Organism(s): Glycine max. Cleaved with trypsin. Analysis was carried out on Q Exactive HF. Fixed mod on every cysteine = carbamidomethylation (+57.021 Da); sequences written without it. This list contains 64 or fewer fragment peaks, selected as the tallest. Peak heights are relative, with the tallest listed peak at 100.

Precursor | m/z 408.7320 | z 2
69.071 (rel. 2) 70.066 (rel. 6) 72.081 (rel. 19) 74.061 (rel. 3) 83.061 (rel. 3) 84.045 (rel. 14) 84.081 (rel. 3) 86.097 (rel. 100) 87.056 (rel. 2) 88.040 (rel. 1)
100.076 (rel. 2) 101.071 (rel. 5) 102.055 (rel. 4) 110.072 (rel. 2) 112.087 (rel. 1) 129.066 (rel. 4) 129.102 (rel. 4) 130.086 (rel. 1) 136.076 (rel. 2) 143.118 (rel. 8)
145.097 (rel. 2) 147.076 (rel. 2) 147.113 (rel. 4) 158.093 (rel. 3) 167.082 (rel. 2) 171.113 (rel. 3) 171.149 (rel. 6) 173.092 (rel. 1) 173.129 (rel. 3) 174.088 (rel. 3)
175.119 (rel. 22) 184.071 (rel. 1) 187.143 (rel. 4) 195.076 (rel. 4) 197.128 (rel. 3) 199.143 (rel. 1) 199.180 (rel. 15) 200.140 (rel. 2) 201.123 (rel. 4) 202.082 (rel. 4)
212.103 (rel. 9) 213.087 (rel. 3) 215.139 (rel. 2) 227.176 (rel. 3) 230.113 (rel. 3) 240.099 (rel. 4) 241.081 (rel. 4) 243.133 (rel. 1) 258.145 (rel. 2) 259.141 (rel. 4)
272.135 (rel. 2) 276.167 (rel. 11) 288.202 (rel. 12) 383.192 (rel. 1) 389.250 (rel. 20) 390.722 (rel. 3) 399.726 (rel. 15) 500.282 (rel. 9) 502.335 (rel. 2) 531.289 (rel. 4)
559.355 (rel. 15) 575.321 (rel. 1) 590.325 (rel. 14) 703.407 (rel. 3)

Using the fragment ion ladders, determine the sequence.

The neutral mass of the precursor (m/z 408.7320, 2+) is 815.449 Da.

y-ion ladder, read starting at the C-terminus, from H2O plus a proton (19.018):
y1 175.119: +156.101 = R
y2 276.167: +101.048 = T
y3 389.250: +113.083 = L/I
y4 502.335: +113.085 = L/I
y5 559.355: +57.020 = G
From: last y ion; to: whole peptide (MH+); difference: 257.10 = maybe A + W, or C(+57.02) + P, or E + Q; order not shown

That gives [257.10 Da]GLLTR; these steps do not settle the rest. I and L are not distinguished.

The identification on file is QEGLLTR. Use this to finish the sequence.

QE accounts for the 257.10 gap (calc. 257.101).
The peptide's calculated mass is 815.450 Da.

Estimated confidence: firm, 99%
Peak annotations:
74.061	immonium T
84.045	immonium E-H2O
86.097	immonium L/I
101.071	a1
102.055	immonium E
112.087	immonium R-NH3
143.118	int GL-CO
158.093	y1-NH3
171.113	int GL
175.119	y1
187.143	int LT-CO
197.128	int LT-H2O
199.180	int LL-CO
215.139	int LT
227.176	int LL
230.113	a2
240.099	b2-H2O
241.081	b2-NH3
259.141	y2-NH3
276.167	y2
389.250	y3
399.726	prec-H2O^2
502.335	y4
559.355	y5